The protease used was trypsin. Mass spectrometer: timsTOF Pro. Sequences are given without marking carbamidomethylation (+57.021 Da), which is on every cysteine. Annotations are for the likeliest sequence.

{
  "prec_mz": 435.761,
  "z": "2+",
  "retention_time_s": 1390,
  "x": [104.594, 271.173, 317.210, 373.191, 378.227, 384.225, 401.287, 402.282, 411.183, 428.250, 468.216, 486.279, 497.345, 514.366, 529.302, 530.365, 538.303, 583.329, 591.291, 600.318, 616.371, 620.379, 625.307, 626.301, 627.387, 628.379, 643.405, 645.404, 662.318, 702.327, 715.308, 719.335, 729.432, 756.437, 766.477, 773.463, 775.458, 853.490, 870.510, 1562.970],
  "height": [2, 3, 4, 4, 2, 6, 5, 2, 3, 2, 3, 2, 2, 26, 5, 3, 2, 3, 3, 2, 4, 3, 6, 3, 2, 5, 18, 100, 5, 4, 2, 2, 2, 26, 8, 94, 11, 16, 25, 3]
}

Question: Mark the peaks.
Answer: 401.287 [y3 +IIR]; 514.366 [y4 +I]; 645.404 [y5 +M]; 773.463 [y6 +Q]; 583.329 [b5]; 271.173 [y2-NH3]; 497.345 [y4-NH3]; 628.379 [y5-NH3]; 756.437 [y6-NH3]; 870.510 [precursor]

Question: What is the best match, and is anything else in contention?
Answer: PQMIIIR - 0.99

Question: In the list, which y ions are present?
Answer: y3, y4, y5 and y6.

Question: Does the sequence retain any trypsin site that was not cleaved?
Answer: No missed cleavages.

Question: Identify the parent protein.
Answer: Eukaryotic translation initiation factor 2 subunit gamma (PDIGIT_LOCUS14802, A0A9W4XZ79), residues 287 to 293.

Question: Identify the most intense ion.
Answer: That peak, m/z 645.404, is y5: the last 5 residues (MIIIR), charge 1+.